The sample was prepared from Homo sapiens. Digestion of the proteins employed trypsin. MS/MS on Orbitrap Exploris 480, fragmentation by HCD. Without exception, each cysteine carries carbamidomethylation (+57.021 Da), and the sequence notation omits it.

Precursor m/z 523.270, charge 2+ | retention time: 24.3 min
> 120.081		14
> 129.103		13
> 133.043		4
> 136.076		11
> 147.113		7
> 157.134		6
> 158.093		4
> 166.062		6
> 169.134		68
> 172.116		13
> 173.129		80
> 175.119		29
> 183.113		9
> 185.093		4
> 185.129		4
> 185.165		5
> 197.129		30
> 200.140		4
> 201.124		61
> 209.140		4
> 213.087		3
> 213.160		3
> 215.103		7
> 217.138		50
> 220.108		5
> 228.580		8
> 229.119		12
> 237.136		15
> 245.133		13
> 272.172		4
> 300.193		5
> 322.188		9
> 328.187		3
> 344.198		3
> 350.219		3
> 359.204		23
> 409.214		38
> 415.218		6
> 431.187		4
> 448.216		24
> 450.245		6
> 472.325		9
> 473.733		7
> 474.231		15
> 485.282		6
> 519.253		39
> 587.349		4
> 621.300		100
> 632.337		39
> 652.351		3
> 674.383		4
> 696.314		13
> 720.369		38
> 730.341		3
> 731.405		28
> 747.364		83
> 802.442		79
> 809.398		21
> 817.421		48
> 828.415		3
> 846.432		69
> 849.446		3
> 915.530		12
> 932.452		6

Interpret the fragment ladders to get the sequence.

In neutral form, the 2+ precursor at m/z 523.270 has a mass of 1044.525 Da.

Reading from the C-terminal end, the y series starts at water plus a proton (19.018):
y1 175.119: +156.101 = R
y2 272.172: +97.053 = P
y3 359.204: +87.032 = S
y4 474.231: +115.027 = D
y5 621.300: +147.069 = F
y6 720.369: +99.069 = V
y7 817.421: +97.052 = P
y8 932.452: +115.031 = D
Mass difference, last y ion to MH+: 113.08 = L/I

The matching sequence is LDPVFDSPR, which has a calculated mass of 1044.524 Da. The steps do not tell L from I, so the letters chosen there are not shown by the ladders.

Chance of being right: 0.99
Identified fragments:
| m/z | ion |
|---|---|
| 120.081 | immonium F |
| 158.093 | y1-17 |
| 175.119 | y1 |
| 201.124 | a2 |
| 229.119 | b2 |
| 272.172 | y2 |
| 344.198 | int PVF |
| 359.204 | y3 |
| 409.214 | y7(2+) |
| 474.231 | y4 |
| 621.300 | y5 |
| 720.369 | y6 |
| 817.421 | y7 |
| 932.452 | y8 |